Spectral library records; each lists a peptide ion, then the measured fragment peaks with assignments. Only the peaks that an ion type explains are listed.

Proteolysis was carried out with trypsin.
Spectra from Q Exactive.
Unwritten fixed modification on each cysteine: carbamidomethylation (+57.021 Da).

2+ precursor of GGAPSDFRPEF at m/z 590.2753
m=994.463;h=40 (y8)
m=897.411;h=100 (y7)
m=810.378;h=47 (y6)
m=695.351;h=77 (y5)
m=603.289;h=13 (internal PSDFR)
m=548.284;h=17 (y4)
m=497.735;h=13 (y8^2)
m=392.181;h=15 (y3)
m=300.119;h=12 (internal PSD)
m=282.108;h=8 (internal PSD-H2O)
m=227.103;h=14 (internal PE)
m=186.088;h=20 (b3)
m=185.092;h=30 (internal PS)
m=166.086;h=13 (y1)
m=157.097;h=37 (internal PS-CO)
m=120.081;h=83 (imm(F))
m=115.051;h=14 (b2)
m=102.055;h=14 (imm(E))
m=87.056;h=16 (a2)
m=84.045;h=16 (imm(E-H2O))
ID confidence: confident

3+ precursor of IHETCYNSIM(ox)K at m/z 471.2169
m=641.272;h=8 (b5)
m=623.261;h=4 (b5-H2O)
m=613.276;h=4 (a5)
m=608.308;h=5 (y5)
m=591.281;h=3 (y5-NH3)
m=544.309;h=7 (y5-CH4SO)
m=494.265;h=7 (y4)
m=481.242;h=8 (b4)
m=463.231;h=4 (b4-H2O)
m=430.267;h=8 (y4-CH4SO)
m=407.233;h=4 (y3)
m=380.193;h=10 (b3)
m=294.148;h=14 (y2)
m=267.109;h=3 (internal HE)
m=251.150;h=20 (b2)
m=230.150;h=8 (y2-CH4SO)
m=201.123;h=3 (internal SI)
m=173.129;h=3 (internal SI-CO)
m=147.113;h=11 (y1)
m=136.076;h=100 (imm(Y))
m=133.043;h=11 (imm(C(cam)))
m=130.087;h=5 (y1-NH3)
m=129.103;h=23 (y1-H2O)
m=110.072;h=12 (imm(H))
m=102.056;h=4 (imm(E))
ID confidence: confident

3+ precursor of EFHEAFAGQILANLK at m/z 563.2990
m=1017.439;h=12 (b9)
m=889.382;h=5 (b8)
m=839.498;h=5 (y8-NH3)
m=832.361;h=19 (b7)
m=761.325;h=17 (b6)
m=743.314;h=5 (b6-H2O)
m=671.446;h=24 (y6)
m=614.257;h=20 (b5)
m=596.247;h=12 (b5-H2O)
m=558.361;h=60 (y5)
m=543.220;h=12 (b4)
m=445.276;h=36 (y4)
m=428.251;h=4 (y4-NH3)
m=414.177;h=6 (b3)
m=412.255;h=13 (internal GQIL)
m=396.167;h=5 (b3-H2O)
m=374.240;h=13 (y3)
m=357.213;h=5 (y3-NH3)
m=299.171;h=32 (internal GQI)
m=260.197;h=16 (y2)
m=186.087;h=29 (internal GQ)
m=147.113;h=31 (y1)
m=130.087;h=5 (y1-NH3)
m=129.102;h=12 (y1-H2O)
m=129.066;h=24 (internal AG)
m=120.081;h=100 (imm(F))
ID confidence: confident

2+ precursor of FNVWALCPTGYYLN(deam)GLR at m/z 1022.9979
m=1685.816;h=8 (y14 M+1)
m=1684.816;h=5 (y14)
m=1498.741;h=27 (y13)
m=1427.696;h=33 (y12)
m=1314.613;h=43 (y11)
m=1154.585;h=81 (y10)
m=731.389;h=7 (b6)
m=618.304;h=19 (b5)
m=601.278;h=5 (b5-NH3)
m=547.267;h=6 (b4)
m=471.234;h=5 (internal NVWA)
m=460.252;h=32 (y4)
m=361.187;h=21 (b3)
m=357.191;h=5 (internal VWA)
m=345.224;h=100 (y3)
m=262.119;h=72 (b2)
m=258.124;h=7 (internal WA)
m=245.092;h=6 (b2-NH3)
m=175.119;h=7 (y1)
m=159.092;h=15 (imm(W))
ID confidence: confident